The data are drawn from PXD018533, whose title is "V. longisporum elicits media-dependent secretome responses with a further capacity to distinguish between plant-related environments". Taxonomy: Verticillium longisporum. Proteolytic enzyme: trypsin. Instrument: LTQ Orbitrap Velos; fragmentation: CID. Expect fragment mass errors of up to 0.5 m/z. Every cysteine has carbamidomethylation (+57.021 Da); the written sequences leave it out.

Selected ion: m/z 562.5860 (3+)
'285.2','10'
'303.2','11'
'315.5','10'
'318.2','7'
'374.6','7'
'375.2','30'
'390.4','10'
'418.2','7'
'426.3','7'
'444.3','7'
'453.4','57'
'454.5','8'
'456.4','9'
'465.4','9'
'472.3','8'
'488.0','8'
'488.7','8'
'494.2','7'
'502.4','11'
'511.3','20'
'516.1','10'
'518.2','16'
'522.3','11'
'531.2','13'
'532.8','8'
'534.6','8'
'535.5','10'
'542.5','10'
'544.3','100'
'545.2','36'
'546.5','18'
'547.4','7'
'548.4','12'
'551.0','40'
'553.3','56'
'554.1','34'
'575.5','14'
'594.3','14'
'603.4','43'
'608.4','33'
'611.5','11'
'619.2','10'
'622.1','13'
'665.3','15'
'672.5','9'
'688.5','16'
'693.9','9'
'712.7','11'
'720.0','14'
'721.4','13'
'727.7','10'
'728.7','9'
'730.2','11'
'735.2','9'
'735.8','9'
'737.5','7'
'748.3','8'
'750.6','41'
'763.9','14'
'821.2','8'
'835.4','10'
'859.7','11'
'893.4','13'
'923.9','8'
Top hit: ASAPEYESWAEFGNK
Match confidence: fairly high, 90%
Close rivals: none in contention
Modifications: none | Elemental formula: C76H104N18O26 | Calculated monoisotopic mass: 1684.7369 Da | Precursor mass error: -0.4 ppm | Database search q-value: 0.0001 | Precursor neutral mass: 1684.736 Da
Explained peaks:
m/z 318.2: y3+
m/z 374.6: b7++
m/z 418.2: b8++
m/z 426.3: y7++
m/z 465.4: y4+
m/z 511.3: b9++
m/z 534.6: y9++
m/z 594.3: y5+
m/z 611.5: b11++
m/z 619.2: b6+
m/z 665.3: y6+
m/z 748.3: b7+
m/z 835.4: b8+